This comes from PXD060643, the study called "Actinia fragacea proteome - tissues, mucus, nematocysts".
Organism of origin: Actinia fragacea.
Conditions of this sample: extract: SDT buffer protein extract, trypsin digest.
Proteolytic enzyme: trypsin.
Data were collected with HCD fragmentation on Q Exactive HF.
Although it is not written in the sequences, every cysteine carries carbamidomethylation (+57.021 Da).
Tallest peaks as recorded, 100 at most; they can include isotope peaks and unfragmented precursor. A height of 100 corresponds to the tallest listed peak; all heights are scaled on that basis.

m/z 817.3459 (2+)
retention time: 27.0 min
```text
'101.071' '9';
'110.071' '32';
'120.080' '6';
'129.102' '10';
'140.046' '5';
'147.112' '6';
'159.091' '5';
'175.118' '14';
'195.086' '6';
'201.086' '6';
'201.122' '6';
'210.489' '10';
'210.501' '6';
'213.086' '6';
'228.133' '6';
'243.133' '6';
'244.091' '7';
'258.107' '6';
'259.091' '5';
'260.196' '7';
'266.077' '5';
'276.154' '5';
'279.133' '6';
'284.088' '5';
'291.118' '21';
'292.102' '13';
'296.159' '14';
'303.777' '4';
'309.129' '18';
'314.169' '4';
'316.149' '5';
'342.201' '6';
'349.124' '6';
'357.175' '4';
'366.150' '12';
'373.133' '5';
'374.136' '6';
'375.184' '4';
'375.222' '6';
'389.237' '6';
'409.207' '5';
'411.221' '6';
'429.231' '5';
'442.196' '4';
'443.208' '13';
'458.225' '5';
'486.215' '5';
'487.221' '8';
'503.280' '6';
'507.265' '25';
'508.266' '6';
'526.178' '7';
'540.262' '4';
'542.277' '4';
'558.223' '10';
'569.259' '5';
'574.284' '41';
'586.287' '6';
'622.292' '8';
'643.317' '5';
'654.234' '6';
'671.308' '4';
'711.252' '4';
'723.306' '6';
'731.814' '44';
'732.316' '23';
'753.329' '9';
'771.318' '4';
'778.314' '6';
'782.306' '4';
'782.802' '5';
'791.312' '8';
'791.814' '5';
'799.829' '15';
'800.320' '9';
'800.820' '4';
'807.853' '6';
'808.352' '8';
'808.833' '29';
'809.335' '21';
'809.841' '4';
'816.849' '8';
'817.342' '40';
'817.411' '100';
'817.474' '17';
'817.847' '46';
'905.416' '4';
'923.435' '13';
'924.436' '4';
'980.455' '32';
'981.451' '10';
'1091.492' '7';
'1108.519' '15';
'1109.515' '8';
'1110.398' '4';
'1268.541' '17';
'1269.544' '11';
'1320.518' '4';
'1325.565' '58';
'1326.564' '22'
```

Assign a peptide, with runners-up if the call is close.
GNHGCQGGLMDNAFR
Estimated confidence: 0.99
Not ruled out: none found

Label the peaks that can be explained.
y12+ at 1325.565; parent++ iso1 at 817.847; y13++ at 731.814; parent++ at 817.342; y9+ at 980.455; immonium H at 110.071; parent-NH3++ at 808.833; y4+ at 507.265; y13++ iso1 at 732.316; y12+ iso1 at 1326.564; b3-H2O+ at 291.118; parent-NH3++ iso1 at 809.335; b3+ at 309.129; y11+ at 1268.541; y10+ at 1108.519; y1+ at 175.118; b3-NH3+ at 292.102; y8+ at 923.435; b4+ at 366.150; y11+ iso1 at 1269.544; y9+ iso1 at 981.451; y6+ at 753.329; immonium Q at 101.071; y5+ at 622.292; y10+ iso1 at 1109.515; y10-NH3+ at 1091.492; b5+ at 526.178; b6+ at 654.234; b4-NH3+ at 349.124; immonium F at 120.080; y13-NH3++ at 723.306; internal-HG at 195.086; internal-GGL at 228.133; y4+ iso1 at 508.266; b7+ at 711.252; b11-NH3+ at 1110.398; y8+ iso1 at 924.436; parent-NH3++ iso2 at 809.841; y8-H2O+ at 905.416

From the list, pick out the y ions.
y1, y4, y5, y6, y8, y9, y10, y11, y12 and y13.

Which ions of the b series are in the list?
b3, b4, b5, b6 and b7.

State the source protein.
Cathepsin L1-like (LOC116295158, A0A6P8I1L2, Actinia tenebrosa), residues 175 to 189; number of other genes with the same peptide: 1.